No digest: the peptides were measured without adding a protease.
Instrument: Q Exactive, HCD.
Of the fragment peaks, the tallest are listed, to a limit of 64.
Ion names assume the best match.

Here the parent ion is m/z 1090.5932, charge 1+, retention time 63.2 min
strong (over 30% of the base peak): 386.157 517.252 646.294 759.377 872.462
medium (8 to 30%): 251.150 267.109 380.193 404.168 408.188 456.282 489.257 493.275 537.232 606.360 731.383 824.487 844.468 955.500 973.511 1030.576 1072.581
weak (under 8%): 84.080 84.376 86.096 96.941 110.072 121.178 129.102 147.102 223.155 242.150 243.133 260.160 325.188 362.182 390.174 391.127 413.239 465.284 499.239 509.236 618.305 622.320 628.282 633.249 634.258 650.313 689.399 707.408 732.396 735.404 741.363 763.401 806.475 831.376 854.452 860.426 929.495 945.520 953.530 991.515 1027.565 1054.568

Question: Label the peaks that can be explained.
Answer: 86.096 imm. L/I, 110.072 imm. H, 223.155 internal HI-CO, 243.133 internal IE, 251.150 internal HI, 267.109 b2+, 362.182 internal EHI-H2O, 380.193 internal EHI, 404.168 b3+, 489.257 a4+, 493.275 internal HIEI, 499.239 b4-H2O+, 509.236 internal EHIE, 517.252 b4+, 628.282 b5-H2O+, 646.294 b5+, 731.383 a6+, 741.363 b6-H2O+, 759.377 b6+, 806.475 y7-H2O+, 824.487 y7+, 844.468 a7+, 854.452 b7-H2O+, 872.462 b7+, 945.520 a8+, 953.530 y8+, 955.500 b8-H2O+, 973.511 b8+, 1072.581 precursor-H2O+

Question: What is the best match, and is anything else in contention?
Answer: HEHIEILTV
Confidence: 99%

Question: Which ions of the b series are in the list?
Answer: b2, b3, b4, b5, b6, b7 and b8.

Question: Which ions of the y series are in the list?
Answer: y7 and y8.